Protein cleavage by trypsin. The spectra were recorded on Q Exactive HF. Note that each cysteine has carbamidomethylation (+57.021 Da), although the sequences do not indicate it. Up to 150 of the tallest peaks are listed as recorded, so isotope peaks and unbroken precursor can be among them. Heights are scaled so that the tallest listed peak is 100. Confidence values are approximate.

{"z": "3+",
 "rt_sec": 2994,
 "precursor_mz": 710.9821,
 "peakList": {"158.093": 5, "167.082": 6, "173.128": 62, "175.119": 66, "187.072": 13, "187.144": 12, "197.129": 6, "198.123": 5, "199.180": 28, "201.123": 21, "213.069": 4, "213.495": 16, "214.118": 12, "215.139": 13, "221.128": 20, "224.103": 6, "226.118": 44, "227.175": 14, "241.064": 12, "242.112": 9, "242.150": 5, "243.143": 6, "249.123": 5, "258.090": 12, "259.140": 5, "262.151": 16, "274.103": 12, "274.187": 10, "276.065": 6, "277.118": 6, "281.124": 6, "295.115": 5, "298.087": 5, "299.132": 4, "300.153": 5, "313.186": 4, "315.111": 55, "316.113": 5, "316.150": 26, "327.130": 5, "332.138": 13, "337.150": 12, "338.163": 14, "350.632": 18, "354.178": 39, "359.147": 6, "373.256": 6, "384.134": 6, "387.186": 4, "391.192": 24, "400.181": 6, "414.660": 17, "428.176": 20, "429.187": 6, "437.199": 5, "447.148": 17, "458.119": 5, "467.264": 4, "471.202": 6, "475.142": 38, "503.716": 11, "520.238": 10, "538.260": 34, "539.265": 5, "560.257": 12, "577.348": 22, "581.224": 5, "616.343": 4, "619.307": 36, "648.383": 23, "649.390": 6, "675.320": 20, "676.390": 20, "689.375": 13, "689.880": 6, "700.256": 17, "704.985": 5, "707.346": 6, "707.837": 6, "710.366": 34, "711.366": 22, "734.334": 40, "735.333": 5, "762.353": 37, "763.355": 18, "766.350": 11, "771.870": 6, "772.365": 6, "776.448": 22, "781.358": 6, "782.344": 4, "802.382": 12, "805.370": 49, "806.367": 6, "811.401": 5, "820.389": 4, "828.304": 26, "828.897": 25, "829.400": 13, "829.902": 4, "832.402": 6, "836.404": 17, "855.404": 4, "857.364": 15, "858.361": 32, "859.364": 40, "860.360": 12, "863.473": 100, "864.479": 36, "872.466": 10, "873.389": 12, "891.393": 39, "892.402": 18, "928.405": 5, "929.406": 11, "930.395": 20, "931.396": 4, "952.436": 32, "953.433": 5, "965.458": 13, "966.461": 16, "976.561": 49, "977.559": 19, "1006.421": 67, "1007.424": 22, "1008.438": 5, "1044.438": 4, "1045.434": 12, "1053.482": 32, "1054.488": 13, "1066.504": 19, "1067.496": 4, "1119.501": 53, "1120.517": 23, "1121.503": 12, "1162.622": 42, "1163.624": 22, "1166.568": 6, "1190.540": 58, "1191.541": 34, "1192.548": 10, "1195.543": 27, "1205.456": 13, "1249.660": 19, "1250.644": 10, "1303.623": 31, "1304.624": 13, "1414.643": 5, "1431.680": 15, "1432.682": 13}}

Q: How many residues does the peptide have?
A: The peptide has 18 residues.

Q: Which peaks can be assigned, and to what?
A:
175.119	y1 +R
391.192	y3 +SE
538.260	y4 +F
675.320	y5 +H
338.163	y5++
762.353	y6 +S
891.393	y7 +E
1006.421	y8 +D
503.716	y8++
1119.501	y9 +L
560.257	y9++
1190.540	y10 +A
1303.623	y11 +L
1431.680	y12 +Q
828.897	y14++ +PQ
258.090	b2 +CP
315.111	b3 +G
475.142	b4 +C
700.256	b6 +PQ
828.304	b7 +Q
158.093	y1-NH3
873.389	y7-H2O
437.199	y7-H2O++
1414.643	y12-NH3
707.346	y12-H2O++
707.837	y12-NH3++
820.389	y14-NH3++
447.148	a4
704.985	parent-H2O+++
300.153	internal ALD
313.186	internal QLA
354.178	internal PQQ
467.264	internal PQQL
316.113	b3 M+1
539.265	y4 M+1
763.355	y6 M+1
829.400	y14++ M+1
829.902	y14++ M+2
892.402	y7 M+1
1007.424	y8 M+1
1191.541	y10 M+1
1192.548	y10 M+2
1304.624	y11 M+1
1432.682	y12 M+1

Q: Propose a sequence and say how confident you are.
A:
* CPGCPQQLALDESHFSER | very strong, 99%
Likely also present: SLDVNHDGKITFADVEESR (3+, m/z 711.35): b2 201.123, y2 262.151, b3 316.150, y4 520.238, y5 619.307, y6 734.334, y7 805.370, y8 952.436, b9 966.461, y9 1053.482, y10 1166.568